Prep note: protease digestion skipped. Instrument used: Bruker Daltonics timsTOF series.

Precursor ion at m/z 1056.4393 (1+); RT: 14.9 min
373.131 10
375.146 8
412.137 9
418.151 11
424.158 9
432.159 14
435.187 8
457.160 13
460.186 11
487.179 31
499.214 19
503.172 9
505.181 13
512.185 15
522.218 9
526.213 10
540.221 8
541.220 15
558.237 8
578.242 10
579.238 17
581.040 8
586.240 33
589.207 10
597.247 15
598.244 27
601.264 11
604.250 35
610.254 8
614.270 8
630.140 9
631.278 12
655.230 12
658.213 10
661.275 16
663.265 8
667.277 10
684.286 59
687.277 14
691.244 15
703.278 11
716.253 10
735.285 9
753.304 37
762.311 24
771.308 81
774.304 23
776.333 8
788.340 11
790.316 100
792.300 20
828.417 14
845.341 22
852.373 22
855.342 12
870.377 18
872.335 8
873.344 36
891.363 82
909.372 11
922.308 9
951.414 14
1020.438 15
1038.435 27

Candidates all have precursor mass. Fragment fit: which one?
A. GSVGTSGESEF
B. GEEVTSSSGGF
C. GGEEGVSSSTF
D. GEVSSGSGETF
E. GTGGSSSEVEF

Selected: D, GEVSSGSGETF. Series b and y, matched ions: 2 for A, 3 for B, 4 for C, 9 for D and 4 for E.

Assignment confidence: 99%
Peaks accounted for: 375.146 int SGET, 435.187 y4-H2O, 499.214 b6-H2O, 522.218 y5-H2O, 540.221 y5, 579.238 y6-H2O, 586.240 b7-H2O, 597.247 y6, 604.250 b7, 661.275 b8, 684.286 y7, 753.304 y8-H2O, 762.311 a9, 771.308 y8, 790.316 b9, 852.373 y9-H2O, 870.377 y9, 873.344 b10-H2O, 891.363 b10, 1038.435 prec-H2O